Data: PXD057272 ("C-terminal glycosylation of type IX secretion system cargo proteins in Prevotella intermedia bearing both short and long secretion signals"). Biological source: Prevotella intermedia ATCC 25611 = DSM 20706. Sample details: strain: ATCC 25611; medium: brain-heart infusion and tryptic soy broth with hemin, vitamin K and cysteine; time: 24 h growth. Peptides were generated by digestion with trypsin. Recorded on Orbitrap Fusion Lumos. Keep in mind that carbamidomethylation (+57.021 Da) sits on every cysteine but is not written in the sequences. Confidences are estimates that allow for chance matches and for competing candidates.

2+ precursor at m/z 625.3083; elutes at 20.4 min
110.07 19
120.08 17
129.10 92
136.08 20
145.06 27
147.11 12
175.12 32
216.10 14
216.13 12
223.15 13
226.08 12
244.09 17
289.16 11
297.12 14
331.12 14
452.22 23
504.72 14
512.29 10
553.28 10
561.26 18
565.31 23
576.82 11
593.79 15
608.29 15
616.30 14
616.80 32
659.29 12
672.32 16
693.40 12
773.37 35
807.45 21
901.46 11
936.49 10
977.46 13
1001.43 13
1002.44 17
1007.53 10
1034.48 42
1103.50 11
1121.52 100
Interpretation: KSGGFTCSHLR 99%
Formula: C52H84N18O16S
Monoisotopic mass: 1248.6033 Da
Matched intensity: 48%
Backbone bonds with an ion: 7 of 10
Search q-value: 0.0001
What each peak is: 1121.52 (y(10)) | 1034.48 (y(9)) | 773.37 (y(6)) | 616.80 (prec-NH3(2+)) | 175.12 (y(1)) | 145.06 (int SG) | 110.07 (immonium H) | 561.26 (y(10)(2+)) | 120.08 (immonium F) | 672.32 (y(5)) | 616.30 (prec-H2O(2+)) | 977.46 (y(8)) | 216.13 (b(2)) | 1103.50 (y(10)-H2O) | 512.29 (y(4))
Probable second peptide in the scan: ENAENKIYNR [z=2] - 244.09 (b(2)) | 289.16 (y(2)) | 452.22 (y(3)) | 565.31 (y(4)) | 693.40 (y(5)) | 807.45 (y(6)) | 936.49 (y(7)) | 1007.53 (y(8))